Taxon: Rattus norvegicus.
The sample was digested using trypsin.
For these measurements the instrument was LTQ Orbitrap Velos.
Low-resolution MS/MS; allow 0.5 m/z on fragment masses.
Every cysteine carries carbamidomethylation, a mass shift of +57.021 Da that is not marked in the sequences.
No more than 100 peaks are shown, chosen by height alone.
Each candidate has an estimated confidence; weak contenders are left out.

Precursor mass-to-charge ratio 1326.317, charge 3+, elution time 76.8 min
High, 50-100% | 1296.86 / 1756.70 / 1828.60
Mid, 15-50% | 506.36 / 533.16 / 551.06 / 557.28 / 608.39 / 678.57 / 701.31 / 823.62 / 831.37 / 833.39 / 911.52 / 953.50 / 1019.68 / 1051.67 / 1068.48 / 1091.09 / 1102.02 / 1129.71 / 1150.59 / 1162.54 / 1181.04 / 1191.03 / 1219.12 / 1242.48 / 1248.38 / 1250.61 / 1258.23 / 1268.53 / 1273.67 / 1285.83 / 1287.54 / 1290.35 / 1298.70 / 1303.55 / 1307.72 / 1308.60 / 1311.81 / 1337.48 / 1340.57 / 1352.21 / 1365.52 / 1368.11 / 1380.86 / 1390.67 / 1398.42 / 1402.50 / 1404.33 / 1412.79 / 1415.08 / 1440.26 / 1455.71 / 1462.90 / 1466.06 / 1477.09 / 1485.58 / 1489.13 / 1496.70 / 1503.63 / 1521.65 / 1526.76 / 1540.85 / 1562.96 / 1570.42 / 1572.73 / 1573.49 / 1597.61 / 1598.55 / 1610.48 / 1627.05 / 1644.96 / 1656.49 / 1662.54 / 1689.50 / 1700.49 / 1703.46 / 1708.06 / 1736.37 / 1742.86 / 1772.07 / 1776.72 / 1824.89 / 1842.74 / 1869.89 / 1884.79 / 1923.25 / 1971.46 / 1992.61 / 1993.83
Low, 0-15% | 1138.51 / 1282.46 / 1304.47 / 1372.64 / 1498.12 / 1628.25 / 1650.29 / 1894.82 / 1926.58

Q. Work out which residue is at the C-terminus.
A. The residue is arginine (R).

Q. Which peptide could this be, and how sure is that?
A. VMEYINRLDNYDAPDIANIAISNELFEEAFAIFR [99%]

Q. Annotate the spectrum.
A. 1828.60 is b32++; 1756.70 is y15; 1526.76 is b12; 1597.61 is b13; 1489.13 is b26-H2O++; 1242.48 is y10; 1572.73 is y13; 1248.38 is b10; 1102.02 is b19-H2O++; 506.36 is y4; 1303.55 is b23++; 1869.89 is y16; 1485.58 is y12; 1365.52 is y24++; 1562.96 is b27++; 1627.05 is b28++; 1368.11 is b24++; 1191.03 is y21++; 1772.07 is b31++; 1736.37 is b30++; 1598.55 is b13 iso1; 1129.71 is y9; 1498.12 is b26++; 1894.82 is a16

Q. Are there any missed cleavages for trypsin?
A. The count is 1, after R7.

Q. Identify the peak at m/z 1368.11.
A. At m/z 1368.11: b24++, corresponding to the first 24 residues (VMEYINRLDNYDAPDIANIAISNE), charge 2+.

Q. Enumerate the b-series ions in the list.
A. b10, b12, b13, b23, b24, b26, b27, b28, b30, b31 and b32.

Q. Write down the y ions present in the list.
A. y4, y9, y10, y12, y13, y15, y16, y21 and y24.